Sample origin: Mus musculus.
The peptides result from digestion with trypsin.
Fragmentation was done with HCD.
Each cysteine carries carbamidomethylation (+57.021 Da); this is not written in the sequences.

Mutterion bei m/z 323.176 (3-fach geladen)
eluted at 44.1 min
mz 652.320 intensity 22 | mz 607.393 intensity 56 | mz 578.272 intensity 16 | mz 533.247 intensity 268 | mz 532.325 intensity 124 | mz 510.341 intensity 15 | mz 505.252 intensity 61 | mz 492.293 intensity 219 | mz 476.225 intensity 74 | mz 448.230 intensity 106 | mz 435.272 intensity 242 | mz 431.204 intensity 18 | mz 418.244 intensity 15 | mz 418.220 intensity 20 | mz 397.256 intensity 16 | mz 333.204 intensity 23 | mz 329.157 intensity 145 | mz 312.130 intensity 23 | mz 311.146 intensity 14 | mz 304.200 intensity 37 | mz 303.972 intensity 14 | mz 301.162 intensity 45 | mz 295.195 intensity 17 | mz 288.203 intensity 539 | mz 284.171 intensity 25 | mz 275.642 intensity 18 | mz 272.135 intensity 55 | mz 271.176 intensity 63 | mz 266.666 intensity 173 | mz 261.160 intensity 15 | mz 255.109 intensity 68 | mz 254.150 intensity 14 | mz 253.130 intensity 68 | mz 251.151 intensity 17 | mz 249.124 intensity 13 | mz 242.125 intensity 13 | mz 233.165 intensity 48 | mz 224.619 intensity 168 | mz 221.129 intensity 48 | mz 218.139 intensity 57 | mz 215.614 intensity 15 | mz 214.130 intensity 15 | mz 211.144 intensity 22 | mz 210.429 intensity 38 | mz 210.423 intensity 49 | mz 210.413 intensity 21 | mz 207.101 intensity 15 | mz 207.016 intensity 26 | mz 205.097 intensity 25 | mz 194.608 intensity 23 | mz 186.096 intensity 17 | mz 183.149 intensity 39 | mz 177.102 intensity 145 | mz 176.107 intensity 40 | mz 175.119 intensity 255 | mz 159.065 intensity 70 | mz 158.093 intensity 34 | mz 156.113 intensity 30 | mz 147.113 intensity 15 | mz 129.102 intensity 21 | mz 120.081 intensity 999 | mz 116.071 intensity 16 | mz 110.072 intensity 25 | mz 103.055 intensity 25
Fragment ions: 175.119 -> y1, 288.203 -> y2, 435.272 -> y3, 218.139 -> y3^2, 492.293 -> y4, 272.135 -> b2, 329.157 -> b3, 476.225 -> b4, 533.247 -> b5, 158.093 -> y1-NH3, 271.176 -> y2-NH3, 418.244 -> y3-NH3, 255.109 -> b2-NH3, 311.146 -> b3-H2O, 312.130 -> b3-NH3, 301.162 -> a3, 448.230 -> a4, 505.252 -> a5, 177.102 -> internal GF-CO, 205.097 -> internal GF, 214.130 -> internal RG, 233.165 -> internal FI-CO, 261.160 -> internal FI, 418.220 -> internal RGFG, 120.081 -> Imm-F
Top hit: DRGFGFIR
Confidence: 0.99
PTMs: none; Elemental formula: C44H66N14O11; Calculated mass: 966.5035 Da; Bond coverage: 6 of 7; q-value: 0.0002; Protein: Paraspeckle component 1 (Pspc1, Q8R326); Protein's organism: Mus musculus; Precursor neutral mass: 966.506 Da